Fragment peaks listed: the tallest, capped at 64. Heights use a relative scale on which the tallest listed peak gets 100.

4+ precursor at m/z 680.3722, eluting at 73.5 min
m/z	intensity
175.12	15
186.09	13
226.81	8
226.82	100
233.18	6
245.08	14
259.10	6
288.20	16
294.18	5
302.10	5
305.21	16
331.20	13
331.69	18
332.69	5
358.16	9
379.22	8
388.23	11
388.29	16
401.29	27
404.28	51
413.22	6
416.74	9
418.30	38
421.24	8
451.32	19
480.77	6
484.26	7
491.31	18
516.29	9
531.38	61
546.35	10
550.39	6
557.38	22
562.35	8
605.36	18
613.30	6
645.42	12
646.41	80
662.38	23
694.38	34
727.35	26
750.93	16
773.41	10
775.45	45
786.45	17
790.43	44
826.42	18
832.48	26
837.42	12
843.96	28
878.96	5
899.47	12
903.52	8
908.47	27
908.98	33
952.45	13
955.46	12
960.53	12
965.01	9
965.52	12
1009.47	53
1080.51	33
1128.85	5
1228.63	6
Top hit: [+304.2071]-VSNGQLEDALK[+304.2071]EVNEATHR
Conf.: 99%
Runners-up: nothing close
Modified residues: a TMTpro tag on the N-terminus and a TMTpro tag on K11
Calculated mass: 2717.4594 Da
Precursor error: +0.1 ppm
Measured neutral mass: 2717.460 Da
Peak identities: 175.12: y1, 413.22: y3, 484.26: y4, 613.30: y5, 727.35: y6, 826.42: y7, 955.46: y8, 694.38: y9++, 750.93: y10++, 786.45: y11++, 843.96: y12++, 908.47: y13++, 965.01: y14++, 404.28: b1, 491.31: b2, 605.36: b3, 662.38: b4, 790.43: b5, 903.52: b6, 899.47: y13-H2O++, 773.41: b5-NH3, 259.10: internal-SNG, 358.16: internal-LED, 305.21: whole tag, 908.98: y13++ iso1, 965.52: y14++ iso1

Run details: Proteins were digested with trypsin. Spectrometer: Orbitrap Fusion Lumos.